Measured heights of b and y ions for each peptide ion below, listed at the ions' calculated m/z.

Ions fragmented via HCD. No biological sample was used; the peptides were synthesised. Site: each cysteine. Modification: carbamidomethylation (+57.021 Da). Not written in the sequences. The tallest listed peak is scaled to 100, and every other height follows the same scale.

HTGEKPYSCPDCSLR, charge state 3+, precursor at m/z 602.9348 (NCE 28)
175.119	10	y1
239.114	41	b2
268.136	1	y4++
288.203	1	y2
296.135	1	b3
325.666	4	b6++
374.176	30	y6++
375.235	3	y3
407.198	12	b7++
425.178	8	b4
450.714	5	b8++
454.192	11	y7++
497.708	1	y8++
530.729	22	b9++
535.266	33	y4
553.273	10	b5
579.256	2	b10++
627.766	26	y10++
636.769	8	b11++
650.293	11	y5
691.813	10	y11++
716.785	1	b12++
747.345	100	y6
756.334	2	y12++
760.301	1	b13++
784.845	50	y13++
813.389	4	b7
816.843	1	b14++
835.369	60	y14++
900.421	2	b8
907.376	22	y7
994.408	27	y8
1060.452	4	b9
1157.471	7	y9
1254.524	26	y10

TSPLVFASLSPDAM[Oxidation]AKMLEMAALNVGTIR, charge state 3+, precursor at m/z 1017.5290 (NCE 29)
175.119	27	y1
189.087	12	b2
286.140	13	b3
288.203	7	y2
389.251	14	y3
399.224	82	b4
446.272	27	y4
498.292	73	b5
545.341	13	y5
645.361	22	b6
659.383	41	y6
716.398	21	b7
772.468	32	y7
803.430	9	b8
843.505	49	y8
882.439	8	b17++
914.542	36	y9
916.514	13	b9
918.481	19	y17++
1003.502	15	b19++
1024.521	61	y19++
1045.582	32	y10
1068.036	81	y20++
1069.023	100	b20++
1124.578	23	y21++
1174.625	51	y11
1203.613	46	y23++
1277.147	56	y24++
1287.709	22	y12
1326.682	12	y25++
1418.749	21	y13

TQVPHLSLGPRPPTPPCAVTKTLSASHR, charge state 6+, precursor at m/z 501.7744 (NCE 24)
156.593	4	y2++
175.119	10	y1
200.109	7	y3++
230.114	58	b2
235.627	3	y4++
279.143	4	y5++
282.150	7	b5++
312.178	12	y2
329.182	10	b3
334.189	6	y9+++
338.692	10	b6++
367.212	8	y10+++
382.208	5	b7++
386.209	5	y7++
390.891	6	y11+++
399.210	13	y3
450.257	13	y8++
470.247	21	y4
476.586	5	y13+++
494.612	61	b14+++
500.780	47	y9++
508.937	100	y14+++
550.315	44	y10++
557.279	15	y5
563.294	17	b5
585.833	58	y11++
607.321	14	y17+++
612.658	8	b17+++
636.337	9	b18+++
659.355	6	y18+++
665.848	34	y12++
670.363	14	y6
690.891	9	b13++
710.713	12	y20+++
714.375	43	y13++
741.415	19	b14++
762.901	8	y14++
763.410	8	b7
771.411	7	y7

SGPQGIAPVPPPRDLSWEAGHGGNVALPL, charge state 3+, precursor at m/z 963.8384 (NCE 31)
229.155	100	y2
242.114	2	b3
342.239	4	y3
370.172	3	b4
427.194	7	b5
540.278	8	b6
611.315	12	b7
807.436	8	b9
818.410	2	y16++
1042.040	9	y20++
1132.564	2	b23++
1175.619	3	y23++
1189.585	8	b24++
1239.120	8	b25++
1260.672	3	y25++
1274.638	19	b26++
1320.670	3	y13
1331.180	11	b27++
1369.722	2	b14

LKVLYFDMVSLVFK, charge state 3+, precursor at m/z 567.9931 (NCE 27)
147.113	5	y1
242.186	8	b2
294.181	18	y2
297.186	3	y5++
341.255	4	b3
346.721	3	y6++
382.739	1	b6++
393.250	14	y3
412.241	5	y7++
440.252	8	b7++
454.339	7	b4
506.334	9	y4
543.289	1	y9++
593.366	100	y5
617.402	16	b5
624.820	2	y10++
692.434	65	y6
764.471	6	b6
794.944	2	y13++
823.475	29	y7
879.497	41	b7
938.502	31	y8
1010.538	29	b8
1085.570	6	y9
1109.606	1	b9
1248.633	1	y10

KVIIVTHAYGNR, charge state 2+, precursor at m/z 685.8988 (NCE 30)
175.119	100	y1
228.171	19	b2
509.247	27	y4
572.317	80	y10++
580.284	70	y5
717.343	48	y6
818.390	69	y7
917.459	61	y8
1030.543	64	y9
1143.627	40	y10

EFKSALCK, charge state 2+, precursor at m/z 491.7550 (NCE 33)
147.113	61	y1
277.118	3	b2
307.143	67	y2
353.699	22	y6++
405.213	3	b3
420.228	21	y3
427.234	24	y7++
491.265	79	y4
563.282	2	b5
578.297	100	y5
676.366	7	b6
706.392	40	y6
836.397	4	b7
853.460	4	y7

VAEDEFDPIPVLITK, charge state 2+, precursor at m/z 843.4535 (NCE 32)
147.113	4	y1
171.113	30	b2
248.160	20	y2
300.155	10	b3
361.245	14	y3
415.182	15	b4
440.797	1	y8++
474.329	19	y4
544.225	9	b5
573.397	2	y5
636.366	1	y11++
670.450	90	y6
691.293	4	b6
783.534	4	y7
806.320	8	b7
880.587	100	y8
903.373	1	b8
995.614	39	y9
1016.457	5	b9
1113.510	1	b10
1142.682	27	y10
1271.725	7	y11
1386.751	9	y12
1515.794	3	y13
1586.831	1	y14